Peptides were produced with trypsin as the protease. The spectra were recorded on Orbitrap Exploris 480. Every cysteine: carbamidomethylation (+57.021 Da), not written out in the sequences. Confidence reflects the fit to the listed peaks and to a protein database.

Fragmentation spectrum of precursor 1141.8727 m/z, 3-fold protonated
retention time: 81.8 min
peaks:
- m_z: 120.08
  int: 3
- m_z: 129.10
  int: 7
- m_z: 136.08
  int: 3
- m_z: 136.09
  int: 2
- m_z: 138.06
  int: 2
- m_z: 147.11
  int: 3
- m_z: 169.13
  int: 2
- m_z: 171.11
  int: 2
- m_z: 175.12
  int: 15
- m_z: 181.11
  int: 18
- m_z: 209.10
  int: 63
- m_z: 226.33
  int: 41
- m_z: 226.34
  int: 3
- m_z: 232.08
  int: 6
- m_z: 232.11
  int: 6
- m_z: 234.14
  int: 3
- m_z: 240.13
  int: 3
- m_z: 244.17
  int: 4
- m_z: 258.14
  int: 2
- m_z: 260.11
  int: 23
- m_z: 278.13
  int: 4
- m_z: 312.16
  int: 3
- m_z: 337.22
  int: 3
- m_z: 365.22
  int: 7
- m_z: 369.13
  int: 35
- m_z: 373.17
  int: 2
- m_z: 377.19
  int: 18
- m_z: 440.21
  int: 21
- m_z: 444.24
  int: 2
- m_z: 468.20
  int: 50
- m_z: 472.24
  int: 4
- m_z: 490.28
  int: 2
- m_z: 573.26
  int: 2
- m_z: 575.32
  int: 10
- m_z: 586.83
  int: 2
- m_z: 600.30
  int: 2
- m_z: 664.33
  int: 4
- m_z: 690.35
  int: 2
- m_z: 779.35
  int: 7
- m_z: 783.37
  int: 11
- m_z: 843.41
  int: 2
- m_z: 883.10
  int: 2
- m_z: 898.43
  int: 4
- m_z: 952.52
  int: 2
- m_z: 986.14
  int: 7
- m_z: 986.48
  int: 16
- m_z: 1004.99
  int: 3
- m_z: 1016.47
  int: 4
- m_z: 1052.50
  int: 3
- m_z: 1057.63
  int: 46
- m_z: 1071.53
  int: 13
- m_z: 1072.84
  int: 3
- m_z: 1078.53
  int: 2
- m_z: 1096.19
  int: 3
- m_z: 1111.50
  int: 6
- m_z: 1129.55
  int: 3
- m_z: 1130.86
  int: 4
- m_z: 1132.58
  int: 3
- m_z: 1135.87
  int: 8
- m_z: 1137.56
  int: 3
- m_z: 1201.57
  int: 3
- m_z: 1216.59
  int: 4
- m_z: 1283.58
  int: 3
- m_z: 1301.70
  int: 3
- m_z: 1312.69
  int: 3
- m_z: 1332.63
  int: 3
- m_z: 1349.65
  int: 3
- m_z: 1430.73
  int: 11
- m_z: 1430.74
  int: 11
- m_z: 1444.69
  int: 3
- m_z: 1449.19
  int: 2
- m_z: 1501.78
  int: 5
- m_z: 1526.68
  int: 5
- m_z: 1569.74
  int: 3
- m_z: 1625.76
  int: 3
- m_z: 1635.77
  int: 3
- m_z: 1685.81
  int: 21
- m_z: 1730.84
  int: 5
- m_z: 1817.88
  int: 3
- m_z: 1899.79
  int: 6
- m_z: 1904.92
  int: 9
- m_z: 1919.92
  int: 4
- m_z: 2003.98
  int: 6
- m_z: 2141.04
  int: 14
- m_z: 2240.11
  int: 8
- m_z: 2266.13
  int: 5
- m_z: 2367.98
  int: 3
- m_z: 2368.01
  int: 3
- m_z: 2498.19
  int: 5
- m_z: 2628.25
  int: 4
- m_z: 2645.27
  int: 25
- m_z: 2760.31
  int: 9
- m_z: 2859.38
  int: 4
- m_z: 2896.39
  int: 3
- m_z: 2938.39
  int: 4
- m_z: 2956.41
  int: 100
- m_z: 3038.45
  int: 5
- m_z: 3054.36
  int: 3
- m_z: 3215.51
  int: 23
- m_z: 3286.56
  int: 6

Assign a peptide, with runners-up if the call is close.
HACVPVDFEEVHVSSNADEEDIRNAIMAIR
Estimated probability: 0.99
Alternative assignments: none close

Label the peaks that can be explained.
2956.41 = y_26 | 209.10 = b_2 | 468.20 = b_4 | 1057.63 = y_9 | 369.13 = b_3 | 2645.27 = y_23 | 3215.51 = y_28 | 440.21 = a_4 | 181.11 = a_2 | 175.12 = y_1 | 2141.04 = y_19 | 1430.74 = y_12 | 2760.31 = y_24 | 1904.92 = y_17 | 1135.87 = p-18^3 | 2240.11 = y_20 | 779.35 = b_7 | 2003.98 = y_18 | 3286.56 = y_29 | 232.08 = internal AC | 2498.19 = y_22 | 1730.84 = y_15 | 3038.45 = y_27-17 | 2859.38 = y_25 | 664.33 = b_6 | 2938.39 = y_26-18 | 2628.25 = y_23-17 | 1817.88 = y_16 | 1283.58 = b_11 | 312.16 = internal PVD | 1096.19 = y_29^3 | 1301.70 = y_11 | 120.08 = imm(F) | 490.28 = y_4 | 586.83 = y_10^2